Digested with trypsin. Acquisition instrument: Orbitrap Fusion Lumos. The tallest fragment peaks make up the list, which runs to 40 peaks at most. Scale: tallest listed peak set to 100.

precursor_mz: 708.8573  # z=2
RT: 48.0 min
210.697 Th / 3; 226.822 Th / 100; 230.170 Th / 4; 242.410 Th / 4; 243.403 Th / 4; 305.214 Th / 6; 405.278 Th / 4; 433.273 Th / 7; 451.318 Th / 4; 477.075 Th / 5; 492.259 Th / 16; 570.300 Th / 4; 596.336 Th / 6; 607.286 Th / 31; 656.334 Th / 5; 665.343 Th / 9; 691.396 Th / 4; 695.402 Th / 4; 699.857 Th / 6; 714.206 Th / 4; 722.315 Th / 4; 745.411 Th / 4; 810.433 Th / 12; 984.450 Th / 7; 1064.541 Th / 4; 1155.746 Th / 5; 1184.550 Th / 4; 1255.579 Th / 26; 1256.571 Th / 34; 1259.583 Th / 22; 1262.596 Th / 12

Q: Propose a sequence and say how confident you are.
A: (tmtpro)-QYVDDRVMS
Conf.: very strong, 99%

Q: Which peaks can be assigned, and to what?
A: 492.259 = y4; 607.286 = y5; 722.315 = y6; 984.450 = y8; 433.273 = b1; 596.336 = b2; 695.402 = b3; 810.433 = b4; 656.334 = b8 2+; 1064.541 = b6-NH3; 405.278 = a1; 699.857 = precursor-H2O 2+; 305.214 = cleaved tag